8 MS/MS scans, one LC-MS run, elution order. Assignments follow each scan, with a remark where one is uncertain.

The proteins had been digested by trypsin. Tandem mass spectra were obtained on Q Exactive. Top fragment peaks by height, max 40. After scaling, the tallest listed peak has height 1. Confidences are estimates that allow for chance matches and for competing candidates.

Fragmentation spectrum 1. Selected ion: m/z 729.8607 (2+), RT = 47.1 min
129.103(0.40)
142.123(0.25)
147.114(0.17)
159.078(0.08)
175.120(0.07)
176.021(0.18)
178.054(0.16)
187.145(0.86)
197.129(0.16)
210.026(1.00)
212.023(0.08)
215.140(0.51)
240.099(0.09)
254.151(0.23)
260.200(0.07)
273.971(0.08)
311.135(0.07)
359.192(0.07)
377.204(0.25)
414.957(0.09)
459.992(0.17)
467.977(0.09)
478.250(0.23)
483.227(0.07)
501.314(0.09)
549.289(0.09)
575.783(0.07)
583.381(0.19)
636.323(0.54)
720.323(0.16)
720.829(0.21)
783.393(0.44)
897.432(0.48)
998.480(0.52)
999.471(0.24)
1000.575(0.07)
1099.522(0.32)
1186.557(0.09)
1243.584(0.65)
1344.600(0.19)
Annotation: {"129.103": "y1-H2O", "147.114": "y1", "159.078": "internal TG", "187.145": "a2", "197.129": "b2-H2O", "215.140": "b2", "254.151": "b3-H2O", "359.192": "b4", "377.204": "y3", "478.250": "y4", "549.289": "y5", "636.323": "y6", "783.393": "y7", "897.432": "y8", "998.480": "y9", "1099.522": "y10", "1186.557": "y11", "1243.584": "y12"}
Proposed peptides:
#1 LTGSTTNFSATTEK as its M+1 isotope	0.99

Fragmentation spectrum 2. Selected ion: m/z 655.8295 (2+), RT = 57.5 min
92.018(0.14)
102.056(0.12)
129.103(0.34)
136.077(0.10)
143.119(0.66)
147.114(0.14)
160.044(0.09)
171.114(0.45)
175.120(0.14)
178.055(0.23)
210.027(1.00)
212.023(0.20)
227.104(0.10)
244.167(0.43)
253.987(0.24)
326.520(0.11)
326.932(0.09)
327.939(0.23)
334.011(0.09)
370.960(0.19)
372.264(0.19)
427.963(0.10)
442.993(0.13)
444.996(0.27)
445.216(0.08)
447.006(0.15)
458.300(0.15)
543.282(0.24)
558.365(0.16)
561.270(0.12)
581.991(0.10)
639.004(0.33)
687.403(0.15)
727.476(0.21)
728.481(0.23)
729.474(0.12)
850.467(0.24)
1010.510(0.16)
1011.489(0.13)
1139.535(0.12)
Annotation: {"102.056": "E immonium", "129.103": "y1-H2O", "136.077": "Y immonium", "143.119": "a2", "147.114": "y1", "171.114": "b2", "244.167": "y2", "372.264": "y3", "558.365": "y5", "561.270": "y9-H2O^2", "687.403": "y6", "850.467": "y7", "1010.510": "y8", "1139.535": "y9"}
Proposed peptides:
#1 GLEC[+57.0215]YESVKPK as its M+1 isotope	0.99

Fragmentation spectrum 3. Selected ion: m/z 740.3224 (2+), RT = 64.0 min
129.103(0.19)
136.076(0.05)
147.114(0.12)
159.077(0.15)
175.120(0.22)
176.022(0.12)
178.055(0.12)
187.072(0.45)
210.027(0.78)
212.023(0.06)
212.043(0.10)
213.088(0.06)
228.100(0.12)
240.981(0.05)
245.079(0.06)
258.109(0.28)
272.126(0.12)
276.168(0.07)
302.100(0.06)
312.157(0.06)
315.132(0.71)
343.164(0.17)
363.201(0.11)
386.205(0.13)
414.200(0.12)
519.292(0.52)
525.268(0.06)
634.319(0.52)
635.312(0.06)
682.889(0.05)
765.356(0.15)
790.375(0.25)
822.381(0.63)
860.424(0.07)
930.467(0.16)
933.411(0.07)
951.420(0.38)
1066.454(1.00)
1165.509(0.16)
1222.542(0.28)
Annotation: {"159.077": "a2", "175.120": "y1", "187.072": "b2", "245.079": "internal DE", "258.109": "b3", "272.126": "internal GVD", "276.168": "y2", "302.100": "internal DEG", "315.132": "b4", "343.164": "internal AGVD", "363.201": "y3", "386.205": "a5", "414.200": "b5", "519.292": "y5", "634.319": "y6", "765.356": "y7", "822.381": "y8", "933.411": "y9-H2O", "951.420": "y9", "1066.454": "y10", "1222.542": "y12"}
Proposed peptides:
#1 DAAGVDEGMN[+0.9840]GVSTR	0.99

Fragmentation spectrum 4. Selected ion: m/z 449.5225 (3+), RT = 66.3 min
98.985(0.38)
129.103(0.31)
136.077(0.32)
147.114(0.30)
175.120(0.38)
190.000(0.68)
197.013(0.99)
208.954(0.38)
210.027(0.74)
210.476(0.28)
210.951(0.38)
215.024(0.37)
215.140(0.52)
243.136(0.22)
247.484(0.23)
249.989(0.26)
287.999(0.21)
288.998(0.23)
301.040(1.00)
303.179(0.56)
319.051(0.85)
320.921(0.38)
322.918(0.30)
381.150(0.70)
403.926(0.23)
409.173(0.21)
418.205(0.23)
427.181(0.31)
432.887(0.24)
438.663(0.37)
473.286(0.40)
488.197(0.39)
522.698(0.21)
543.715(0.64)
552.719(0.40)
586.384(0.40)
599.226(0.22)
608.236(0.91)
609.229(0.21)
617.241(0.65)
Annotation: {"136.077": "Y immonium", "175.120": "y1", "215.140": "a2", "243.136": "b2", "303.179": "y3", "418.205": "y4", "438.663": "y8^2", "488.197": "y9^2", "543.715": "y10-H2O^2", "552.719": "y10^2", "608.236": "y11-H2O^2", "617.241": "y11^2"}
Proposed peptides:
#1 LEEVDAAYDAGR with a calcium ion in place of two protons (+37.947 Da) (unlocalised)	0.90

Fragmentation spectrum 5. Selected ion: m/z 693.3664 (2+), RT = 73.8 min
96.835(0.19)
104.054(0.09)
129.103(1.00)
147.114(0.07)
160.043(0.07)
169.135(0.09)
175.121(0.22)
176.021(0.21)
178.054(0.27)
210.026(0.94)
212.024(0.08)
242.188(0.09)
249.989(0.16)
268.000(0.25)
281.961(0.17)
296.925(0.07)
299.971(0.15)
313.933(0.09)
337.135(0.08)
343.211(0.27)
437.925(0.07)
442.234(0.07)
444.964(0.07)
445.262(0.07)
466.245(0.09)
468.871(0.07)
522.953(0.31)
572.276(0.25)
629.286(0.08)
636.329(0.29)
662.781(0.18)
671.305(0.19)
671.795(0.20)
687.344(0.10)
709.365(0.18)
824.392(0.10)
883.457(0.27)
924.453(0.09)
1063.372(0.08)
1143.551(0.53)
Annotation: {"175.121": "y1", "242.188": "b2", "466.245": "y4", "572.276": "y10^2", "636.329": "y11^2", "709.365": "y6", "824.392": "y7", "1143.551": "y10"}
Proposed peptides:
#1 LKGYVDKDFSGR as its M+1 isotope	0.99

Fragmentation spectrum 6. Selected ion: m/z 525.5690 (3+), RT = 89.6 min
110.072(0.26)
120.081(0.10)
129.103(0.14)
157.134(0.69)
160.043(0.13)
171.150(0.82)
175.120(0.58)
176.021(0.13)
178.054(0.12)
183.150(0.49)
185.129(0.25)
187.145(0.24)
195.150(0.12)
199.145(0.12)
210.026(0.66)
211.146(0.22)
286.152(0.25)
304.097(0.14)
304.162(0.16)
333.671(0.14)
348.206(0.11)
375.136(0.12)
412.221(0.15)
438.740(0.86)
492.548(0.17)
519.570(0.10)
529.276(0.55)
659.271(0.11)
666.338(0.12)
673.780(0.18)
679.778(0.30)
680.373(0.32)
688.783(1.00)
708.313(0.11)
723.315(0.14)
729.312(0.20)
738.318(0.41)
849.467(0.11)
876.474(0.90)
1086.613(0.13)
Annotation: {"120.081": "F immonium", "171.150": "a2", "175.120": "y1", "199.145": "b2", "286.152": "y2-H2O", "304.162": "y2", "492.548": "y12^3", "519.570": "prec-H2O^3", "679.778": "y11-H2O^2", "688.783": "y11^2", "729.312": "y12-H2O^2", "738.318": "y12^2"}
Proposed peptides:
#1 VVGVSWSNFQEER, carrying a calcium ion in place of two protons (+37.947 Da) at an undetermined site	0.30

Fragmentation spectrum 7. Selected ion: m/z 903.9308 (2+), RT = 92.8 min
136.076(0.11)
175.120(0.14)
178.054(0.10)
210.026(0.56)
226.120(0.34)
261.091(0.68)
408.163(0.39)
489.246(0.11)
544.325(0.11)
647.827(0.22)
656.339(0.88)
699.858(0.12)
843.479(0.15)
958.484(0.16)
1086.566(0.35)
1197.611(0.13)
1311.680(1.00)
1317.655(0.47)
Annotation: {"175.120": "y1", "226.120": "internal PQ", "261.091": "b2", "408.163": "b3", "544.325": "y5", "647.827": "y12-NH3^2", "656.339": "y12^2", "699.858": "y13^2", "843.479": "y8", "1086.566": "y10", "1197.611": "y11-NH3", "1311.680": "y12"}
Proposed peptides:
#1 MEFSPQQDDALQAVAR as its M+1 isotope	0.99

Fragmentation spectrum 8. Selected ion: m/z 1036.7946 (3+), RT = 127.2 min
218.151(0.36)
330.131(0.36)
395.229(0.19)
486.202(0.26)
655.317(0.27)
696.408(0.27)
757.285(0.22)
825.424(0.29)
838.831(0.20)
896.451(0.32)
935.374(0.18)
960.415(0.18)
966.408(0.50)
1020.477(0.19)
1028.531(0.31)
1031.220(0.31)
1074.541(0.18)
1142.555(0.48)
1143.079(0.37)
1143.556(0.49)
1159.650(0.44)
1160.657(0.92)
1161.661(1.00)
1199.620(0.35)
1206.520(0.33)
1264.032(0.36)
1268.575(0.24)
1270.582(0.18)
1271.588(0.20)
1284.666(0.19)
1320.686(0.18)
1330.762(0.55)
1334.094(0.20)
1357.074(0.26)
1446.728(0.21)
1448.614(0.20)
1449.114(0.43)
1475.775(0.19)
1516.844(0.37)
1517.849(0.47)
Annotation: {"395.229": "y3", "655.317": "y5", "825.424": "y7", "896.451": "y8", "1270.582": "y11", "1271.588": "y11 13C", "1448.614": "y27^2", "1449.114": "y27^2 13C"}
Proposed peptides:
#1 LVPSWDAGDEGMTGATDLQDMAAVMEFTK + a sodium ion in place of a proton (+21.982 Da) (site open)	0.40